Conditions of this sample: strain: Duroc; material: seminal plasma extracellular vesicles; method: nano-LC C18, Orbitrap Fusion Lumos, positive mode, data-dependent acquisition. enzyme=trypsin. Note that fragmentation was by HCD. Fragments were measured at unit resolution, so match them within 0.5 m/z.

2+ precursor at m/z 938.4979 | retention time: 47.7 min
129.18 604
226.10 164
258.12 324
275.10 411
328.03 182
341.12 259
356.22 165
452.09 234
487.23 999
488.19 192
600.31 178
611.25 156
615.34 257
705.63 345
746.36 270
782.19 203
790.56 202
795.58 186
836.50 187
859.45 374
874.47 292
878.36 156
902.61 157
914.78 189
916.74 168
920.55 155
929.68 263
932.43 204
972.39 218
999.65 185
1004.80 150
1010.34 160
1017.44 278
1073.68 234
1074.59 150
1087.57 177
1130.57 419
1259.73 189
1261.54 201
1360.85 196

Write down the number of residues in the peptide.
Number of residues: 15.

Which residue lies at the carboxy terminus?
It is lysine (K).

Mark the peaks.
y2 +QK 275.10 | y4 +PD 487.23 | y5 +K 615.34 | y6 +M 746.36 | y7 +L 859.45 | y8 +I 972.39 | y9 +T 1073.68 | y10 +W 1259.73 | y11 +T 1360.85 | y14^2 +NLC[Carbamidomethyl] 874.47 | b3 +KNL 356.22 | b8 1017.44 | b9 +L 1130.57 | b10 +M 1261.54 | y1-H2O 129.18 | y2-NH3 258.12 | b2-NH3 226.10 | b5-NH3 600.31 | parent-H2O^2 929.68 | y9 M+1 1074.59

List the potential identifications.
KNLC[Carbamidomethyl]TWTILMKPDQK
Confidence: 99%

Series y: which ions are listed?
y2, y4, y5, y6, y7, y8, y9, y10, y11 and y14.

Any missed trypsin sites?
Yes, 1; the enzyme did not cut after K1.

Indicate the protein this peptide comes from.
Major seminal plasma glycoprotein PSP-II (P35496), residues 48 to 62; number of other genes with the same peptide: 3.